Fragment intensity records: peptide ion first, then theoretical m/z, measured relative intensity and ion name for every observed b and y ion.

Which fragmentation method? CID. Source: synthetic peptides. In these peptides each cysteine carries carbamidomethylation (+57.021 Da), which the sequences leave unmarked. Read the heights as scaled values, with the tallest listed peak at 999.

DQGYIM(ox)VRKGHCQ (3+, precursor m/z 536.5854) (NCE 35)
244.093 130 b2
301.114 30 b3
307.107 10 y2
442.730 10 y7^2
444.166 20 y3
464.178 40 b4
501.187 20 y4
516.247 50 y8^2
572.789 180 y9^2
577.262 10 b5
651.325 100 b11^2
654.321 140 y10^2
682.832 999 y11^2
731.340 70 b12^2

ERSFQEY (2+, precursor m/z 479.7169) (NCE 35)
182.081 886 y1
286.151 82 b2
311.124 247 y2
324.659 31 b5^2
373.183 21 b3
389.180 258 b6^2
415.196 21 y6^2
439.182 93 y3
520.251 93 b4
586.251 10 y4
648.310 608 b5
673.283 103 y5
777.353 999 b6

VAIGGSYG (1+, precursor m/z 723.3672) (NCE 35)
239.103 64 y2
326.135 43 y3
341.218 54 b4
383.156 43 y4
398.240 97 b5
440.178 365 y5
485.272 301 b6
553.262 999 y6
624.299 43 y7
648.335 924 b7

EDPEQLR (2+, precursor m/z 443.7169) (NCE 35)
175.119 87 y1
245.077 75 b2
288.203 375 y2
321.682 999 y5^2
416.262 175 y3
545.304 37 y4
642.357 175 y5